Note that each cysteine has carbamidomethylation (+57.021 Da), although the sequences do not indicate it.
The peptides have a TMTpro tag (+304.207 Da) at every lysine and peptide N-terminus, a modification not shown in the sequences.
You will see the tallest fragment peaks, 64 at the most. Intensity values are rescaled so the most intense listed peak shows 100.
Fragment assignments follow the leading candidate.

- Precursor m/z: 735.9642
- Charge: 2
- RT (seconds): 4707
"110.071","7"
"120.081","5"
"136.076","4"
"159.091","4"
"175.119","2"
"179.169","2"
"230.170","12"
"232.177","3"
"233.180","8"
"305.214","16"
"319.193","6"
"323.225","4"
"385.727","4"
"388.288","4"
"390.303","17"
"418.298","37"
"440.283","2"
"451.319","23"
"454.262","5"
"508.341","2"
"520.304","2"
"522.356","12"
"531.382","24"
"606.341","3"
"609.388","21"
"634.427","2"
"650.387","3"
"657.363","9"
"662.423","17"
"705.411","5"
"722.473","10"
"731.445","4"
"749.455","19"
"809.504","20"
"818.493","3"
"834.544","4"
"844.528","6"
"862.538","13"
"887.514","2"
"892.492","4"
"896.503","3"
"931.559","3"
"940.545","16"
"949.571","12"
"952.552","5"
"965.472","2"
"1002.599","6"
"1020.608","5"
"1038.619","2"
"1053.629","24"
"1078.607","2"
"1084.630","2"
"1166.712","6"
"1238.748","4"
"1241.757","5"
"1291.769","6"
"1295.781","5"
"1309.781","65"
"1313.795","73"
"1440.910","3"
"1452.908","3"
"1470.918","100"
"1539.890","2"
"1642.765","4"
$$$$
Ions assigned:
451.319 y_1
522.356 y_2
609.388 y_3
722.473 y_4
809.504 y_5
940.545 y_6
1053.629 y_7
418.298 b_1
531.382 b_2
662.423 b_3
749.455 b_4
862.538 b_5
949.571 b_6
1020.608 b_7
731.445 b_4-18
844.528 b_5-18
931.559 b_6-18
1002.599 b_7-18
390.303 a_1
634.427 a_3
834.544 a_5
1470.918 parent
305.214 whole tag
Best candidate: ILMSLSAK
ID confidence: 99%
Chemical formula: C54[13C]14H121N11[15N]4O17S
Calculated mass: 1469.9137 Da
Precursor mass error: +0.1 ppm
Matched intensity: 58%
Cleavages seen: 7 of 7
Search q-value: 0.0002
Taxon: Rattus norvegicus
Residues whose order the peaks leave open: none

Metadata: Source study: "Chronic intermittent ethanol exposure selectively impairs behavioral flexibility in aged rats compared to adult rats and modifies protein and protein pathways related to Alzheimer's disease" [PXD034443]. Species sampled: Rattus norvegicus. Proteins were cut into peptides with trypsin. Spectra were acquired on Q Exactive HF.